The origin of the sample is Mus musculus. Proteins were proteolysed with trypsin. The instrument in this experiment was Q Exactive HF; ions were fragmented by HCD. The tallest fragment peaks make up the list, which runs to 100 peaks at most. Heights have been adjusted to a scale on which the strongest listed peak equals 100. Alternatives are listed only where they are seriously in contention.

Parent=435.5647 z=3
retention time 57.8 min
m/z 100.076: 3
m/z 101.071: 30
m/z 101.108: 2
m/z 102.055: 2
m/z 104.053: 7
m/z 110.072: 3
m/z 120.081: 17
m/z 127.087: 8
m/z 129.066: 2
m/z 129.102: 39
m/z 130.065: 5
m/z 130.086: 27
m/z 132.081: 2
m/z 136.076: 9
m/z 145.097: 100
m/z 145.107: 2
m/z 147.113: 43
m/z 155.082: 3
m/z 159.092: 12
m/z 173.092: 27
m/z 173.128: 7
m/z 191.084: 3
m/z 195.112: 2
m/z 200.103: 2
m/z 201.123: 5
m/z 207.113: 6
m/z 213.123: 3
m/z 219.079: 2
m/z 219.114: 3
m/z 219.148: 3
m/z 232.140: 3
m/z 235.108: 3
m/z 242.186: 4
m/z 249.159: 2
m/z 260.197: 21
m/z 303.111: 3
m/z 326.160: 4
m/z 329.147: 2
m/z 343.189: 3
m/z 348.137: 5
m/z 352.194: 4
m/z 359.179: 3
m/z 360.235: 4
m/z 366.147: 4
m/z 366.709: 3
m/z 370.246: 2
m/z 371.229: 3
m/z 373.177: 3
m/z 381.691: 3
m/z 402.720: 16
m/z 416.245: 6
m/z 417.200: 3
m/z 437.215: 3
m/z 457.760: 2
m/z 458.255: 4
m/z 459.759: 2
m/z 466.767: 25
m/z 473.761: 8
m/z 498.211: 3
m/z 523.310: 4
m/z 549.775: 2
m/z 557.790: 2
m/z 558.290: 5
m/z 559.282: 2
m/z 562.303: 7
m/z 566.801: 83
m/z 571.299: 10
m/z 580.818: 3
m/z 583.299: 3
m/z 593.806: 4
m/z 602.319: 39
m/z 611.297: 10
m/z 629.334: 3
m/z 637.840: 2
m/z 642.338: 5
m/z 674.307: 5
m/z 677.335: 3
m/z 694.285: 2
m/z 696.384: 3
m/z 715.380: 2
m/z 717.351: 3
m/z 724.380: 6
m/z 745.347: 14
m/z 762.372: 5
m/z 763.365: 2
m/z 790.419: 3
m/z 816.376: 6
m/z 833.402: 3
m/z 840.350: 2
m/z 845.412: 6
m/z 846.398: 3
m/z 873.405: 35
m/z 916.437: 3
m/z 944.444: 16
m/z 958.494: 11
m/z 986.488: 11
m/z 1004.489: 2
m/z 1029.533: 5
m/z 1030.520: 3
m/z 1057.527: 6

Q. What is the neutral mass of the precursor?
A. Applying (m/z − 1.00728) × 3 yields 1303.672 Da.

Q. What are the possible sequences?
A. TAWRLDCAQLK [99%]

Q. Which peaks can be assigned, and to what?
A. 147.11 y1, 260.20 y2, 562.30 y5, 677.34 y6, 790.42 y7, 473.76 y8²⁺, 566.80 y9²⁺, 602.32 y10²⁺, 173.09 b2, 846.40 b7, 129.10 y1-H2O, 130.09 y1-NH3, 242.19 y2-H2O, 370.25 y3-H2O, 371.23 y3-NH3, 557.79 y9-H2O²⁺, 558.29 y9-NH3²⁺, 593.81 y10-NH3²⁺, 155.08 b2-H2O, 145.10 a2, 200.10 int(AQ), 303.11 int(CAQ), 343.19 int(WR), 571.30 int(WRLD), 101.07 imm(Q), 101.11 imm(K), 159.09 imm(W)

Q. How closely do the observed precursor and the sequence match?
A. The expected m/z is 435.5642, making the error +1.2 ppm.

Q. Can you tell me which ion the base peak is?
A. The annotation at m/z 145.097 is a2, which stands for the first 2 residues (TA), charge 1+, minus CO.